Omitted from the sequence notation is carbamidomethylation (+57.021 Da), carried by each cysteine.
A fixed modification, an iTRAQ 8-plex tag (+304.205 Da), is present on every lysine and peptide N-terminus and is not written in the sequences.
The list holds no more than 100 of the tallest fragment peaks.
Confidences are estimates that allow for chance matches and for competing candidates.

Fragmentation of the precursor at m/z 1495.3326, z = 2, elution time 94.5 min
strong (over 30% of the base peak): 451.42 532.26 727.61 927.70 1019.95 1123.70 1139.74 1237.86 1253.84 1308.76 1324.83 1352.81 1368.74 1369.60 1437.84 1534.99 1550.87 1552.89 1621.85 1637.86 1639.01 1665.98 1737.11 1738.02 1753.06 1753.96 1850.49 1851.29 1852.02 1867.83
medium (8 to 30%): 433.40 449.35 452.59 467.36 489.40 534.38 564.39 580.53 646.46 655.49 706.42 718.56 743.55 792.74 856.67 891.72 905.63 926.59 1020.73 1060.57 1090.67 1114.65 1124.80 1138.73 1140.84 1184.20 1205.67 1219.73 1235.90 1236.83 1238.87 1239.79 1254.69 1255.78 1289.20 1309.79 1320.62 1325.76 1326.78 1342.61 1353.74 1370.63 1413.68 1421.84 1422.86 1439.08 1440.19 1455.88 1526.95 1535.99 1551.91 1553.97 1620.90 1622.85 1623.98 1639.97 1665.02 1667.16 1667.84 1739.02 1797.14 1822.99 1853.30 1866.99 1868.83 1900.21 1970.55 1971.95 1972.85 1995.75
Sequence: GAVPYVQAFDSLLANP[Oxidation]VAEYLK
ID confidence: 0.70
Alternative assignments: other (0.30)
Annotated peaks:
mz,ion
433.40,b2
451.42,y1
532.26,b3
564.39,y2
727.61,y3
792.74,b5
856.67,y4
891.72,b6
927.70,y5
1090.67,b8
1139.74,y7
1140.84,y7 isotope
1219.73,b9-H2O
1237.86,b9
1238.87,b9 isotope
1253.84,y8
1254.69,y8 isotope
1324.83,y9
1325.76,y9 isotope
1352.81,b10
1353.74,b10 isotope
1421.84,b11-H2O
1422.86,b11-H2O isotope
1437.84,y10
1534.99,b12-H2O
1535.99,b12-H2O isotope
1550.87,y11
1551.91,y11 isotope
1552.89,b12
1553.97,b12 isotope
1637.86,y12
1639.01,y12 isotope
1665.98,b13
1667.16,b13 isotope
1737.11,b14
1738.02,b14 isotope
1753.06,y13
1753.96,y13 isotope
1900.21,y14

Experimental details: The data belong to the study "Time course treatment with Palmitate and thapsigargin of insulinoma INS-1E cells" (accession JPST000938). Source organism: Rattus rattus. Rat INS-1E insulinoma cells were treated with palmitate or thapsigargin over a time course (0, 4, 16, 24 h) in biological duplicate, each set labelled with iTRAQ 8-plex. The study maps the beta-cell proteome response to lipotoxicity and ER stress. Recorded for this sample: material: INS-1E insulinoma cells; strain: INS-1E. Proteolytic enzyme: trypsin. Spectra were acquired by CID fragmentation; the instrument was LTQ Orbitrap Velos. MS2 resolution: low (0.5 m/z tolerance).